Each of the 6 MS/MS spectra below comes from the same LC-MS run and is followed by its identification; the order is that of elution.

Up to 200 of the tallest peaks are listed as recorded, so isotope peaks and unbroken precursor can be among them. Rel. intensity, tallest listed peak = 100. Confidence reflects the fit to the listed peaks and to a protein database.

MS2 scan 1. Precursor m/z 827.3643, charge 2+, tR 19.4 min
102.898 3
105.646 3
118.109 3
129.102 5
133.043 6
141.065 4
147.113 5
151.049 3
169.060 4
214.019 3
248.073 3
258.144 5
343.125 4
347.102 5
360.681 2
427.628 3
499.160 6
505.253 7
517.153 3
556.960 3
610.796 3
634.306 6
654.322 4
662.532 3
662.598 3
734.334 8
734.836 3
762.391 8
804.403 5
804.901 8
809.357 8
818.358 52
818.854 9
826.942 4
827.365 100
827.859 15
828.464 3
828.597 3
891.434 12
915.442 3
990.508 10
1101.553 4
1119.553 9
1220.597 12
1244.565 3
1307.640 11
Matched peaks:
y1-18 129.102
C(cam) immonium 133.043
y1 147.113
b2-18 169.060
y2-18 258.144
b3 347.102
y4 505.253
y10(2+) 610.796
y5 634.306
y11(2+) 654.322
y12(2+) 734.334
y12(2+) iso1 734.836
y6 762.391
precursor-18(2+) 818.358
precursor-18(2+) iso1 818.854
precursor(2+) 827.365
precursor(2+) iso1 827.859
y7 891.434
y8 990.508
y9-18 1101.553
y9 1119.553
y10 1220.597
y11 1307.640
Peptide: [Acetyl]-GSC[Carbamidomethyl]STEVEKETQEK - 99%
Elemental formula: C65H108N18O30S; Theoretical neutral mass: 1652.7199 Da; Cleavages seen: 10 of 13; Order not shown by the fragments: G1-S2, T11-E13

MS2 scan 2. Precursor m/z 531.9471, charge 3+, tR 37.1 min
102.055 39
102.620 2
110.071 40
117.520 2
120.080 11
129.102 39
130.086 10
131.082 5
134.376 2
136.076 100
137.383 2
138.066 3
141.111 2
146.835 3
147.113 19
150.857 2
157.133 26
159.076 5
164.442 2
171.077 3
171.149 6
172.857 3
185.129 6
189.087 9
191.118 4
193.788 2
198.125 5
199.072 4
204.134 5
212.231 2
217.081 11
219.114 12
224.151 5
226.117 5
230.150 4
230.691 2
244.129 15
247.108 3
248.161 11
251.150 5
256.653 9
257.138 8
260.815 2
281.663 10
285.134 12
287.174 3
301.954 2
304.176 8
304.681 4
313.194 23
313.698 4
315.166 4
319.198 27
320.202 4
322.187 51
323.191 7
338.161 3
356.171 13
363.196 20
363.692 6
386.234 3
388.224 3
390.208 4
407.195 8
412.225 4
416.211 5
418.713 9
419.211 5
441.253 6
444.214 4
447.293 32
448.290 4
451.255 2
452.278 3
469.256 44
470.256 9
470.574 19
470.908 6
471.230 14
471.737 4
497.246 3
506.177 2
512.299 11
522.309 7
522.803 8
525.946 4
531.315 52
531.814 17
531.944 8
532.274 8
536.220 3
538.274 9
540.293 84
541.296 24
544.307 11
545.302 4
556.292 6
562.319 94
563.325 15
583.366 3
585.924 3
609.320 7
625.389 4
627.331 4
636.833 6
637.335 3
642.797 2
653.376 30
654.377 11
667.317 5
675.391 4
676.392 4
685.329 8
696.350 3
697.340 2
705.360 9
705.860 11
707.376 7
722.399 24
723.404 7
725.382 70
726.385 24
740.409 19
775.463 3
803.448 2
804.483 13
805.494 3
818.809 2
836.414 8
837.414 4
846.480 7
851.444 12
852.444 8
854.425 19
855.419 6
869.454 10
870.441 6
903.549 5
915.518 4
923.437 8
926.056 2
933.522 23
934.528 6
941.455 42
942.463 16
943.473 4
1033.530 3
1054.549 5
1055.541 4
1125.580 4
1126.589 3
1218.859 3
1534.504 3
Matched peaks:
E immonium 102.055
H immonium 110.071
F immonium 120.080
y1-18 129.102
y1-17 130.086
Y immonium 136.076
y1 147.113
a2 157.133
b2 185.129
SE-28 internal 189.087
FA-28 internal 191.118
SE-18 internal 199.072
SE internal 217.081
FA internal 219.114
y4(2+) 224.151
y2-18 230.150
N[Deamidated]K internal 244.129
y2 248.161
LH internal 251.150
HF-28 internal 257.138
y5(2+) 281.663
HF internal 285.134
b3-18 304.176
N[Deamidated]KA internal 315.166
y3 319.198
y3 iso1 320.202
b3 322.187
b3 iso1 323.191
HFA internal 356.171
y6(2+) 363.196
YN[Deamidated]K internal 407.195
N[Deamidated]KAT internal 416.211
y7-18(2+) 418.713
y7-18(2+) iso1 419.211
y4 447.293
b4 469.256
b4 iso1 470.256
y12(3+) 470.574
y12(3+) iso1 470.908
y8(2+) 471.230
a5 512.299
precursor-18(3+) 525.946
precursor(3+) 531.944
precursor(3+) iso1 532.274
b5 540.293
b5 iso1 541.296
y5-18 544.307
y5 562.319
y5 iso1 563.325
y11(2+) 636.833
y11(2+) iso1 637.335
b6 653.376
b6 iso1 654.377
y12-18(2+) 696.350
y12(2+) 705.360
y12(2+) iso1 705.860
y6-18 707.376
b7-18 722.399
b7-18 iso1 723.404
y6 725.382
y6 iso1 726.385
b7 740.409
y7-18 836.414
y7-18 iso1 837.414
b8-18 851.444
b8-18 iso1 852.444
y7 854.425
b8 869.454
y8 941.455
y8 iso1 942.463
y8 iso2 943.473
y9 1054.549
y10 1125.580
y10 iso1 1126.589
Peptide: ALHFAISEYN[Deamidated]KATK - 99%
Elemental formula: C73H112N18O22; Theoretical neutral mass: 1592.8199 Da; Cleavages seen: 12 of 13; Order not shown by the fragments: A1-L2

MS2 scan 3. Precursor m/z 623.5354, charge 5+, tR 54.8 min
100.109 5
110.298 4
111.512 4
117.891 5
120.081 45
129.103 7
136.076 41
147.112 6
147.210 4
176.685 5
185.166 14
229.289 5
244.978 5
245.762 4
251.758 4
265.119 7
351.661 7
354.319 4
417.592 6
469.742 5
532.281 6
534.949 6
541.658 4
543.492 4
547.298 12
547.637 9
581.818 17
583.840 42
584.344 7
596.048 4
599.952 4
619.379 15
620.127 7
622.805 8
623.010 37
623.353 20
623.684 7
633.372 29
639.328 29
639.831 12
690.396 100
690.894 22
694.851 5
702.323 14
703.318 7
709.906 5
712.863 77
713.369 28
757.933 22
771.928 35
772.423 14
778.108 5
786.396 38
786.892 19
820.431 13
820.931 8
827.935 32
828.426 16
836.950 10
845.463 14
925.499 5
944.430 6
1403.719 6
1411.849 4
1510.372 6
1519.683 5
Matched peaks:
F immonium 120.081
y1-18 129.103
Y immonium 136.076
y1 147.112
a2 185.166
y9(2+) 532.281
y10(2+) 581.818
b11(2+) 583.840
b11(2+) iso1 584.344
precursor-17(5+) 620.127
b12(2+) 633.372
y11(2+) 639.328
y11(2+) iso1 639.831
b13(2+) 690.396
b13(2+) iso1 690.894
y12(2+) 712.863
y12(2+) iso1 713.369
b14(2+) 771.928
b14(2+) iso1 772.423
y13(2+) 786.396
y13(2+) iso1 786.892
b15-17(2+) 836.950
b15(2+) 845.463
Peptide: VLRARQQTVGGVNYFFDVEVGRTIC[Carbamidomethyl]TK - 90%
Elemental formula: C137H221N41O40S; Theoretical neutral mass: 3112.6240 Da; Cleavages seen: 9 of 26; Order not shown by the fragments: V1-G11, E19-T26

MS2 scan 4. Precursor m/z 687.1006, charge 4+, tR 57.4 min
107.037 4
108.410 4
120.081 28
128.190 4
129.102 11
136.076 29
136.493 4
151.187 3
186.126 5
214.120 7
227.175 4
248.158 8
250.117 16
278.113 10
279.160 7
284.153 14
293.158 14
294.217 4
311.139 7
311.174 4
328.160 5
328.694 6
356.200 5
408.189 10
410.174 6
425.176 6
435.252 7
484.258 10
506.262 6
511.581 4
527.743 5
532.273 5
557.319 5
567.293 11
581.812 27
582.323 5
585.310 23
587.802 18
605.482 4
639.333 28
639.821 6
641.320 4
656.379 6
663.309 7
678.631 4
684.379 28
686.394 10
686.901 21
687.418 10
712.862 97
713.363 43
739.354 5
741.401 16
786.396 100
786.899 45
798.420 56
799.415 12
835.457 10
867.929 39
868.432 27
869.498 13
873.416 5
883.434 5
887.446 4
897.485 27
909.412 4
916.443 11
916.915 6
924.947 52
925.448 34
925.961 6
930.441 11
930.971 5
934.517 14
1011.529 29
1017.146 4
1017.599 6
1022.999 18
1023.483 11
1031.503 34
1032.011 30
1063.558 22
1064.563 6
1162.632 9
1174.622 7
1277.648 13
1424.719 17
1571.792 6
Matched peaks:
F immonium 120.081
y1-18 129.102
Y immonium 136.076
VN internal 214.120
y2 248.158
NY-28 internal 250.117
NY internal 278.113
b5-18(2+) 284.153
b5(2+) 293.158
YF internal 311.139
GGVN internal 328.160
b3 356.200
y3 408.189
b4 484.258
b10(2+) 506.262
y9(2+) 532.273
b5-18 567.293
y10(2+) 581.812
b5 585.310
b11(2+) 587.802
y11(2+) 639.333
a6 656.379
b6 684.379
y12(2+) 712.862
y12(2+) iso1 713.363
b7 741.401
y13(2+) 786.396
y13(2+) iso1 786.899
b8 798.420
y7 835.457
y14(2+) 867.929
y14(2+) iso1 868.432
a9 869.498
b9 897.485
y15-17(2+) 916.443
y15(2+) 924.947
y15(2+) iso1 925.448
y8 934.517
b10 1011.529
y18-17(2+) 1022.999
y18(2+) 1031.503
y18(2+) iso1 1032.011
y9 1063.558
y9 iso1 1064.563
y10 1162.632
y11 1277.648
y12 1424.719
y13 1571.792
Peptide: ARQQTVGGVNYFFDVEVGRTIC[Carbamidomethyl]TK - 99%
Elemental formula: C120H189N35O37S; Theoretical neutral mass: 2744.3704 Da; Cleavages seen: 17 of 23; Order not shown by the fragments: A1-Q3, G18-I21, T23-K24

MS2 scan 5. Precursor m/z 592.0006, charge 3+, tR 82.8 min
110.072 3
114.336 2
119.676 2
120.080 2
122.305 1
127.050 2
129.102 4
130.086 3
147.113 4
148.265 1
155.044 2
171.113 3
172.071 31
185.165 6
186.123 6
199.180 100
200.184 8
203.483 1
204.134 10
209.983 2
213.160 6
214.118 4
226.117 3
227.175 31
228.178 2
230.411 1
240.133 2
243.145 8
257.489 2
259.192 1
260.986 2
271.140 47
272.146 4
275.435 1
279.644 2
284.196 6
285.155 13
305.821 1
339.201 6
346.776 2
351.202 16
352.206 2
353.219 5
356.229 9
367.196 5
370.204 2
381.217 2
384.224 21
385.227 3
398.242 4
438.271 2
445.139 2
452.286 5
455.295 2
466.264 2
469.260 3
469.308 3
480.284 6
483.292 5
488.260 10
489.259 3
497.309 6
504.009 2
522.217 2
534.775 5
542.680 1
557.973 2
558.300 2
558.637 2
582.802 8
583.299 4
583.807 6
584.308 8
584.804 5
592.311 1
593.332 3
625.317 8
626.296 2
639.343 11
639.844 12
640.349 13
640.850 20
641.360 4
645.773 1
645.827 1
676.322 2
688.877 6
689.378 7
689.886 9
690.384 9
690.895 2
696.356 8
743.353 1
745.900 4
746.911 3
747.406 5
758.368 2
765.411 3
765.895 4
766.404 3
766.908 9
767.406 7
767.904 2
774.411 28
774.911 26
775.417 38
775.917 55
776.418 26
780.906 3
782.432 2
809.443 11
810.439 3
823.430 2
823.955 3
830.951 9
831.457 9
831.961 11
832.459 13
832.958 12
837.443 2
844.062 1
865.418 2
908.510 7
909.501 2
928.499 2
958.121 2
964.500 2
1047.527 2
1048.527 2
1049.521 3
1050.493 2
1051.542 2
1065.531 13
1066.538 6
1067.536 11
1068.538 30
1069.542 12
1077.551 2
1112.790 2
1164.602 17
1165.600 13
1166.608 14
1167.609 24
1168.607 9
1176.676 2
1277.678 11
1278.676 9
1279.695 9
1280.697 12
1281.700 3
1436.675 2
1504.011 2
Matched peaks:
F immonium 120.080
y1-18 129.102
y1-17 130.086
y1 147.113
a2 199.180
a2 iso1 200.184
y2 204.134
b2 227.175
b2 iso1 228.178
b3 284.196
y3 351.202
y3 iso1 352.206
b4 398.242
a5 469.308
b5-17 480.284
b5 497.309
y10(2+) 582.802
y10(2+) iso1 583.299
y11(2+) 639.343
y11(2+) iso1 639.844
y11(2+) iso2 640.349
y11(2+) iso3 640.850
y6-17 676.322
y12(2+) 688.877
y12(2+) iso1 689.378
y12(2+) iso2 689.886
y12(2+) iso3 690.384
y13(2+) 745.900
y14-17(2+) 765.895
y14(2+) 774.411
y14(2+) iso1 774.911
y14(2+) iso2 775.417
y14(2+) iso3 775.917
y15(2+) 830.951
y15(2+) iso1 831.457
y15(2+) iso2 831.961
y15(2+) iso3 832.459
y9-17 1048.527
y9 1065.531
y9 iso1 1066.538
y10 1164.602
y10 iso1 1165.600
y10 iso2 1166.608
y11 1277.678
y11 iso1 1278.676
Peptide: LLGNVLVC[Carbamidomethyl]VLARN[Deamidated]FGK - 90%
Elemental formula: C80H136N22O21S; Theoretical neutral mass: 1772.9971 Da; Cleavages seen: 10 of 15; Order not shown by the fragments: C8-N13

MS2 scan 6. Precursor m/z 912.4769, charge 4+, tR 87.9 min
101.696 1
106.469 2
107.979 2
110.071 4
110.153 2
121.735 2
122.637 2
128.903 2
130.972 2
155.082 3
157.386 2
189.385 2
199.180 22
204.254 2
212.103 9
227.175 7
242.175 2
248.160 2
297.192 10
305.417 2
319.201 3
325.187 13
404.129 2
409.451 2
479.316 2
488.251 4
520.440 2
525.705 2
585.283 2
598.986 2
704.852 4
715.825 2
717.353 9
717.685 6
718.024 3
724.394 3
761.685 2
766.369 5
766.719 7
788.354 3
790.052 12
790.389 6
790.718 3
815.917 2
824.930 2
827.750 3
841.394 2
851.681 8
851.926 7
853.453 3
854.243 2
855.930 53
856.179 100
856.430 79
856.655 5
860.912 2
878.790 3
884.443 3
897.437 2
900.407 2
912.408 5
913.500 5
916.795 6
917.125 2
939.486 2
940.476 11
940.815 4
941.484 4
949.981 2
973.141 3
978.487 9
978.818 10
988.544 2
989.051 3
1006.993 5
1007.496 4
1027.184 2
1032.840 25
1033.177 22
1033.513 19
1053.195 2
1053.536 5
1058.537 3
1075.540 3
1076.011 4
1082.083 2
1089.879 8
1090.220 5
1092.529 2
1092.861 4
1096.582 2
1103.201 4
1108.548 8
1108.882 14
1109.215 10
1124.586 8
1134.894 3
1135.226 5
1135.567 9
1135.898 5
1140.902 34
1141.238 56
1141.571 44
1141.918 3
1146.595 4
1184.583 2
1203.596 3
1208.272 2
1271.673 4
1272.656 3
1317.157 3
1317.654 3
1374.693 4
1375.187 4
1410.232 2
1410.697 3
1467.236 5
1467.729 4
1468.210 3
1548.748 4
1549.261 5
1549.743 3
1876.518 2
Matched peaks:
H immonium 110.071
a2 199.180
PGG internal 212.103
b2 227.175
y2 248.160
y3 319.201
IPGG internal 325.187
PGGIY internal 488.251
y12(2+) 704.852
y6 724.394
y7 853.453
y30(4+) 855.930
y30(4+) iso1 856.179
y30(4+) iso2 856.430
y23(3+) 916.795
y23(3+) iso1 917.125
y8 940.476
y8 iso1 941.484
y25(3+) 978.487
y25(3+) iso1 978.818
y17(2+) 988.544
y17(2+) iso1 989.051
y26(3+) 1032.840
y26(3+) iso1 1033.177
y26(3+) iso2 1033.513
y29(3+) 1108.548
y29(3+) iso1 1108.882
y29(3+) iso2 1109.215
y10 1124.586
y30(3+) 1140.902
y30(3+) iso1 1141.238
y30(3+) iso2 1141.571
y20(2+) 1203.596
y11 1271.673
y22(2+) 1317.157
y22(2+) iso1 1317.654
y23(2+) 1374.693
y23(2+) iso1 1375.187
y24(2+) 1410.232
y25(2+) 1467.236
y25(2+) iso1 1467.729
y26(2+) 1548.748
y26(2+) iso1 1549.261
Peptide: IIPGGIYNADLNDEWVQRALHFAISEYNKATK - 99%
Elemental formula: C166H252N44O49; Theoretical neutral mass: 3645.8580 Da; Cleavages seen: 17 of 31; Order not shown by the fragments: G4-I6, L11-N12, D13-W15, V16-L20, A23-I24, Y27-K29, T31-K32

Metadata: Taxonomy: Homo sapiens. The proteins underwent trypsin digestion. For these spectra the fragmentation method was HCD.